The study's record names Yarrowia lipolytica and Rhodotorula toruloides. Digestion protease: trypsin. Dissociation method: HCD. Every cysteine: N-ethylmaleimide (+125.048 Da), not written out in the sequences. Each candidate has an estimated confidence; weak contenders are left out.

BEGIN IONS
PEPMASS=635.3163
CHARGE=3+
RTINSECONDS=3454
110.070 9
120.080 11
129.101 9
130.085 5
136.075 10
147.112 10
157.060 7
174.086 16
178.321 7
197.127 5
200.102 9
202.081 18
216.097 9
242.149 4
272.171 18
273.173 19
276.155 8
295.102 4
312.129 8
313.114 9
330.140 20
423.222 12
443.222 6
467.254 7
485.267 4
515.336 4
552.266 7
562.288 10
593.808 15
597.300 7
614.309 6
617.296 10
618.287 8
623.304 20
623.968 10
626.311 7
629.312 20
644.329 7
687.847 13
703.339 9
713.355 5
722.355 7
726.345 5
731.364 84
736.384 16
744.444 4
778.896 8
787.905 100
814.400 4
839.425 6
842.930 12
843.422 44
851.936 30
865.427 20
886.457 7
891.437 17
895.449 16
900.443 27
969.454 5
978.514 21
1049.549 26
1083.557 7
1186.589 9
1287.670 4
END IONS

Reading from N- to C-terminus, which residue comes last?
Lysine, i.e. K.

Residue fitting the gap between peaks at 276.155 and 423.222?
The difference is 147.067, which corresponds to phenylalanine (F), residue mass 147.068.

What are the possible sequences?
NSQLSSTHALEIAEFEK (confidence 99%)

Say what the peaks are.
110.07: immonium H
120.08: immonium F
129.10: y1-18
130.09: y1-17
147.11: y1
174.09: a2
202.08: b2
216.10: internal SQ
242.15: internal QL
276.16: y2
312.13: b3-18
313.11: b3-17
330.14: b3
423.22: y3
443.22: b4
552.27: y4
593.81: y10^2
597.30: y16^3
623.30: y5
629.31: p-18^3
644.33: y11^2
687.85: y12^2
722.36: y13-18^2
731.36: y13^2
736.38: y6
778.90: y14-18^2
787.91: y14^2
842.93: y15-18^2
843.42: y15-17^2
851.94: y15^2
865.43: y7
895.45: y16^2
978.51: y8
1049.55: y9
1287.67: y11